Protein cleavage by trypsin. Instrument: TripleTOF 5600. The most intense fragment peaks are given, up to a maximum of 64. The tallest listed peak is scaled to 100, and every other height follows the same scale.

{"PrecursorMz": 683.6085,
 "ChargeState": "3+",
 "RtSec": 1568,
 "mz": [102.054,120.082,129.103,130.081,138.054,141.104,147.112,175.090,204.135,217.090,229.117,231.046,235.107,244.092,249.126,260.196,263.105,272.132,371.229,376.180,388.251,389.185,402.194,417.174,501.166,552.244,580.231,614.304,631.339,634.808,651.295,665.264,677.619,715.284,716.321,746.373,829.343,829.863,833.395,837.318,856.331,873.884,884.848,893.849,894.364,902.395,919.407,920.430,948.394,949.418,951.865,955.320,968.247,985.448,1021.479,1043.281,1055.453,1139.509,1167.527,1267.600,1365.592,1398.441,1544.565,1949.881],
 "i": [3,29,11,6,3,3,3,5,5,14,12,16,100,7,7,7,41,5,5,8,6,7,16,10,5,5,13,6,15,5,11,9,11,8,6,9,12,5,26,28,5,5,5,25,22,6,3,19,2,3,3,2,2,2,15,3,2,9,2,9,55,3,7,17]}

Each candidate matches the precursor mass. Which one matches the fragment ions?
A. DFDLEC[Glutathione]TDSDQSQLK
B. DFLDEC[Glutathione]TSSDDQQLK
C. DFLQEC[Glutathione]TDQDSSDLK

Which one? B, DFLDEC[Glutathione]TSSDDQQLK.

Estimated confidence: 90%
Peak assignments:
ion	m/z
y1	147.112
y2	260.196
y3	388.251
y5	631.339
y6	746.373
y7	833.395
y8	920.430
y9	1021.479
y10²⁺	715.284
y12²⁺	837.318
y13²⁺	893.849
b2	263.105
b3	376.180
y1-H2O	129.103
y3-NH3	371.229
y5-NH3	614.304
y13-H2O²⁺	884.848
a2	235.107
LD internal	229.117
DQ internal	244.092
immonium E	102.054
immonium F	120.082